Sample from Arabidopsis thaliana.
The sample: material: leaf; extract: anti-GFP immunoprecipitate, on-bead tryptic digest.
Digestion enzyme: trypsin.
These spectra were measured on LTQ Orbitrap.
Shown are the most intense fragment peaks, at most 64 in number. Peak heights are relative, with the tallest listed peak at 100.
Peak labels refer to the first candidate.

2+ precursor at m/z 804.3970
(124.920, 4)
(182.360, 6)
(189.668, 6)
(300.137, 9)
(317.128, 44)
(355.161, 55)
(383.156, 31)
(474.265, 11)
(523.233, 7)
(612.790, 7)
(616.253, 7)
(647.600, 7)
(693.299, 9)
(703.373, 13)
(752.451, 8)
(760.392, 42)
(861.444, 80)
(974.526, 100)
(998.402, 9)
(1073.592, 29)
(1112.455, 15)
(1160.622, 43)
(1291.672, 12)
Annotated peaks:
m/z 474.265: y4
m/z 703.373: y6
m/z 760.392: y7
m/z 861.444: y8
m/z 974.526: y9
m/z 1073.592: y10
m/z 1160.622: y11
m/z 1291.672: y12
m/z 317.128: b3
m/z 616.253: b6-H2O
Best hit: MGQMSVLTGTQGEIR, secure, 99%
Mods: none
Chemical formula: C65H114N20O23S2
Calculated mass: 1606.7807 Da
Mass error: -0.8 ppm
Backbone bonds with an ion: 8 of 14
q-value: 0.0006
Measured neutral mass: 1606.779 Da
Order not shown by the fragments: M1-Q3, T10-Q11, G12-R15